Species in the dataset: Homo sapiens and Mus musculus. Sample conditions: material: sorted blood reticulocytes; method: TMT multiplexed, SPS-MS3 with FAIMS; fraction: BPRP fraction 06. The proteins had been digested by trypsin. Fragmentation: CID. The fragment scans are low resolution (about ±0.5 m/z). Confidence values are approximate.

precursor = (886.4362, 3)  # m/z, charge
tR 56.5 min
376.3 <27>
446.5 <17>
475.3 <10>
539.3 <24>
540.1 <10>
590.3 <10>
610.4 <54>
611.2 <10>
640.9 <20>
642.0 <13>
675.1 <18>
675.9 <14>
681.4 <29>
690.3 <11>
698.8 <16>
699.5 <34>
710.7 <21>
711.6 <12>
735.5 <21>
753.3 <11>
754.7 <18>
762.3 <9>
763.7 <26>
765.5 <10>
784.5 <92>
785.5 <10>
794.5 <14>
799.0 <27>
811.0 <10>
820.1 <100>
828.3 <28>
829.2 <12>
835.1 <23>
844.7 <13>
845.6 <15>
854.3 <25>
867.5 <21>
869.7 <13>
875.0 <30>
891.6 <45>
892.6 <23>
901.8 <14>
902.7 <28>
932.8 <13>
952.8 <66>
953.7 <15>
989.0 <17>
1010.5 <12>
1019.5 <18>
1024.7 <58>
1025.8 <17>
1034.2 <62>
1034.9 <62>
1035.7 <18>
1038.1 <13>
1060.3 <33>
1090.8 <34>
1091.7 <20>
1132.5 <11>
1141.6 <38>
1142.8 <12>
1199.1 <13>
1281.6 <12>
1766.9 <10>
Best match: [TMT6plex]-HYS[Phospho]PEDELSAEAQPIAAYK[TMT6plex], 70%; or [TMT6plex]-HYSPEDELS[Phospho]AEAQPIAAYK[TMT6plex], 15%; or [TMT6plex]-HY[Phospho]SPEDELSAEAQPIAAYK[TMT6plex], 5%
Fragment matches, assuming the first: 376.3 is y1+ | 446.5 is y6++ | 539.3 is y2+ | 540.1 is y2+ M+1 | 610.4 is y3+ | 611.2 is y3+ M+1 | 640.9 is b8++ | 681.4 is y4+ | 735.5 is b11-H3PO4++ | 784.5 is b11++ | 794.5 is y5+ | 820.1 is b12++ | 835.1 is b13-H3PO4++ | 875.0 is b13-H2O++ | 891.6 is y6+ | 892.6 is y6+ M+1 | 932.8 is y15++ or b14++ | 989.0 is b15++ | 1024.7 is b16++ | 1060.3 is b17++ | 1090.8 is y8+ | 1091.7 is y8+ M+1 | 1141.6 is b18++